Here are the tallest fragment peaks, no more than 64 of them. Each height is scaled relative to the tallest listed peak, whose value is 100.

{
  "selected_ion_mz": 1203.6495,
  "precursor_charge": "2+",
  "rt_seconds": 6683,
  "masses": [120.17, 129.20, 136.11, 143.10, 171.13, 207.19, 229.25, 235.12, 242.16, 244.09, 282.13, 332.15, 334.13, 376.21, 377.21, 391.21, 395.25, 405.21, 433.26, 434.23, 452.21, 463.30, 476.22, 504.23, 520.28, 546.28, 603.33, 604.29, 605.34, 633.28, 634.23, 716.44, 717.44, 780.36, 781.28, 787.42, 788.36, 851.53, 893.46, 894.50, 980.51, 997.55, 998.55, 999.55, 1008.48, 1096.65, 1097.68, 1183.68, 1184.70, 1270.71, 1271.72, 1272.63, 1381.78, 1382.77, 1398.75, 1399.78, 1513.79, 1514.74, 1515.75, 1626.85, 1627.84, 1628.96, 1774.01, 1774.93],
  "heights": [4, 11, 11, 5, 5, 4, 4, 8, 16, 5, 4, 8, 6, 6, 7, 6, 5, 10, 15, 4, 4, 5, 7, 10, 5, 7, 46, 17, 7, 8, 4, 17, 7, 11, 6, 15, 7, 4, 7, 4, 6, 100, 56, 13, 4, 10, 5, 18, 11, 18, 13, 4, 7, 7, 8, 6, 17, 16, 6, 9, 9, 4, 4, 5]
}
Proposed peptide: GIAYVEFLDQSSVPLAIGLTGQK (0.99)
Matched intensity: 85% | Bond coverage: 18 of 22 | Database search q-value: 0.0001 | Measured neutral mass: 2405.284 Da
Matched peaks: 120.17 [immonium F] | 129.20 [y1-H2O or y2-H2O^2] | 136.11 [immonium Y] | 143.10 [a2] | 171.13 [b2] | 242.16 [b3] | 332.15 [y3] | 377.21 [a4] | 405.21 [b4] | 433.26 [y4] | 434.23 [y4 isotope] | 476.22 [a5] | 504.23 [b5] | 546.28 [y5] | 603.33 [y6] | 604.29 [y6 isotope] | 633.28 [b6] | 634.23 [b6 isotope] | 716.44 [y7] | 717.44 [y7 isotope] | 780.36 [b7] | 781.28 [b7 isotope] | 787.42 [y8] | 788.36 [y8 isotope] | 893.46 [b8] | 894.50 [b8 isotope] | 997.55 [y10] | 998.55 [y10 isotope] | 1008.48 [b9] | 1096.65 [y11] | 1097.68 [y11 isotope] | 1183.68 [y12] | 1184.70 [y12 isotope] | 1270.71 [y13] | 1271.72 [y13 isotope] | 1381.78 [y14-NH3] | 1382.77 [y14-NH3 isotope] | 1398.75 [y14] | 1399.78 [y14 isotope] | 1513.79 [y15] | 1514.74 [y15 isotope] | 1626.85 [y16] | 1627.84 [y16 isotope] | 1774.01 [y17] | 1774.93 [y17 isotope]

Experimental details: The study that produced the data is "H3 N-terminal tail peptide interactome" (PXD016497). Sample organism: Xenopus laevis. The enzyme used for digestion was trypsin. Fragmentation was carried out by HCD, with Orbitrap Fusion as the instrument. MS2 resolution: low (0.5 m/z tolerance).